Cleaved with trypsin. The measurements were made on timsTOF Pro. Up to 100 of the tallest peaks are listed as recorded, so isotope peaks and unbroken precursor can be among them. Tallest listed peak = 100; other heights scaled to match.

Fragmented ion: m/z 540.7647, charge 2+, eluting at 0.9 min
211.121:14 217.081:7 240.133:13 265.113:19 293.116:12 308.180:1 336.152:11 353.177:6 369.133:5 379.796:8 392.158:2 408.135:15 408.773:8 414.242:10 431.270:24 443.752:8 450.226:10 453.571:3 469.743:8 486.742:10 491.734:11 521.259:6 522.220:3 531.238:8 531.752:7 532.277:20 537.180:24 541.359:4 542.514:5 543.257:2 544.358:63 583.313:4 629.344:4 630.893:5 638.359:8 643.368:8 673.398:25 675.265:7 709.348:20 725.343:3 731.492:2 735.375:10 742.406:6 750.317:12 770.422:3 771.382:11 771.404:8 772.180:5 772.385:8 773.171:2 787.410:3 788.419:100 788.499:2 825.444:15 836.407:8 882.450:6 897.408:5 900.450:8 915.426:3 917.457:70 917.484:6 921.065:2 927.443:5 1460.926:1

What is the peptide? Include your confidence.
YEDEIQKR [very strong]

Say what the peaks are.
265.113 a2, 293.116 b2, 408.135 b3, 414.242 y3-NH3, 431.270 y3, 450.226 y7-H2O++, 531.752 precursor-H2O++, 537.180 b4, 544.358 y4, 673.398 y5, 770.422 y6-H2O, 771.404 y6-NH3, 788.419 y6, 900.450 y7-NH3, 917.457 y7

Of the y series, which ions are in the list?
y3, y4, y5, y6 and y7.

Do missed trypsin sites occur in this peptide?
It contains 1, located after K7.

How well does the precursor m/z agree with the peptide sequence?
The error is -9.1 ppm relative to the theoretical m/z of 540.7696.